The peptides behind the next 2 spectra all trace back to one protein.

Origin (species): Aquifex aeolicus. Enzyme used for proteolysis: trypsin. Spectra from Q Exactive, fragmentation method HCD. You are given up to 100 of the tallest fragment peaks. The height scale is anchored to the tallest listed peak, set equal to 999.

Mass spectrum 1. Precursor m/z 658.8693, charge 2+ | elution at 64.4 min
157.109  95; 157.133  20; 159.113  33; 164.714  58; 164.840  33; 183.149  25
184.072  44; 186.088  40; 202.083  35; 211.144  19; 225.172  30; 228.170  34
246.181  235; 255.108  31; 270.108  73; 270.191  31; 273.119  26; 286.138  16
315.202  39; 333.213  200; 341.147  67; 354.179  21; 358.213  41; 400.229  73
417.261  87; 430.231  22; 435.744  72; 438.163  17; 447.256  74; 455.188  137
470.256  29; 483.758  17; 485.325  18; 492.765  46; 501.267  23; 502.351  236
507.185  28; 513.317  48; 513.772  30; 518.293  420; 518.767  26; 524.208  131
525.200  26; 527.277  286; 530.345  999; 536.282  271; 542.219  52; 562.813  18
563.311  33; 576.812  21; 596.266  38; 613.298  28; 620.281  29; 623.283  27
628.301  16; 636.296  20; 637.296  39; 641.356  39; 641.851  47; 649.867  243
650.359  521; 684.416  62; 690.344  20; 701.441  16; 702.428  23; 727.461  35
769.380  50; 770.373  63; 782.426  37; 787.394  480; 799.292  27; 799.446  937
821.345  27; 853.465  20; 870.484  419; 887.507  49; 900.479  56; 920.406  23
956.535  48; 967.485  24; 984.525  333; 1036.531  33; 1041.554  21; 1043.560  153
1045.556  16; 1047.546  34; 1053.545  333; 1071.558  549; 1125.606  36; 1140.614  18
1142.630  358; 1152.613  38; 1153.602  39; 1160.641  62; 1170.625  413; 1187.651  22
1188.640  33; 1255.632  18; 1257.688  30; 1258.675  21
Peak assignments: {"y2": 246.181, "y3": 333.213, "y4": 447.256, "y5": 518.293, "y7": 690.344, "y8": 787.394, "y9": 900.479, "y10": 1047.546, "y11": 1160.641, "b2": 270.191, "b3": 417.261, "b4": 530.345, "b6": 684.416, "b7": 799.446, "b7²⁺": 400.229, "b8": 870.484, "b8²⁺": 435.744, "b9": 984.525, "b9²⁺": 492.765, "b10": 1071.558, "b10²⁺": 536.282, "b11": 1170.625, "y2-H2O": 228.170, "y3-H2O": 315.202, "y4-NH3": 430.231, "y5-NH3": 501.267, "y8-H2O": 769.380, "y8-NH3": 770.373, "y11-H2O": 1142.630, "b4-NH3": 513.317, "b7-NH3": 782.426, "b9-H2O²⁺": 483.758, "b10-H2O": 1053.545, "b10-H2O²⁺": 527.277, "b11-H2O": 1152.613, "b11-NH3": 1153.602, "b11-H2O²⁺": 576.812, "a4": 502.351, "a9": 956.535, "a10": 1043.560, "prec-H2O²⁺": 649.867, "prec-NH3²⁺": 650.359, "int IP-CO": 183.149, "int NS-H2O": 184.072, "int AN": 186.088, "int NS": 202.083, "int IP": 211.144, "int ANS-H2O": 255.108, "int PGD": 270.108, "int ANS": 273.119, "int PGDA": 341.147, "int FIP": 358.213, "int PGDAN": 455.188, "int PGDANS": 542.219}
Proposed peptide: RIFIPGDANSVK (99%)

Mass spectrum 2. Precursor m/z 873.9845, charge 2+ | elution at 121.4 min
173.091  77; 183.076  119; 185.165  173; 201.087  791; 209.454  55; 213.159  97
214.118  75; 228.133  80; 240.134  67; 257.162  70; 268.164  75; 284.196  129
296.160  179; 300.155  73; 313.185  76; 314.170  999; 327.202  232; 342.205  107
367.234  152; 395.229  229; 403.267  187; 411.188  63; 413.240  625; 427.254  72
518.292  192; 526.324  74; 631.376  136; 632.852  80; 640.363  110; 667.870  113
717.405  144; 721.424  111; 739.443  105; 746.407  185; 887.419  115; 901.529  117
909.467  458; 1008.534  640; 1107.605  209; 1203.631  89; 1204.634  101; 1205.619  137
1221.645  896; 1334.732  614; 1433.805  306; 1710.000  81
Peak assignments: {"y3": 403.267, "y4": 518.292, "y5": 631.376, "y6": 746.407, "y7": 909.467, "y8": 1008.534, "y9": 1107.605, "y10": 1221.645, "y11": 1334.732, "y11²⁺": 667.870, "y12": 1433.805, "y12²⁺": 717.405, "b2": 201.087, "b3": 314.170, "b4": 413.240, "b5": 526.324, "b6": 640.363, "b7": 739.443, "y2-H2O": 257.162, "y10-H2O": 1203.631, "y10-NH3": 1204.634, "b2-H2O": 183.076, "b3-H2O": 296.160, "b4-H2O": 395.229, "b7-H2O": 721.424, "a2": 173.091, "int IV-CO": 185.165, "int IV": 213.159, "int NV": 214.118, "int IN": 228.133, "int AIV": 284.196, "int NVV": 313.185, "int VIN": 327.202}
Proposed peptide: EAIVINVVYDIDKQK (99%)

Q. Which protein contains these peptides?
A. Flavocytochrome C sulfide dehydrogenase (dhsU, O66598).

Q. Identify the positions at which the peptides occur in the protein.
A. RIFIPGDANSVK (325-336), EAIVINVVYDIDKQK (387-401).

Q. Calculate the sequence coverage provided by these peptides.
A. 6% (27 of 436 residues).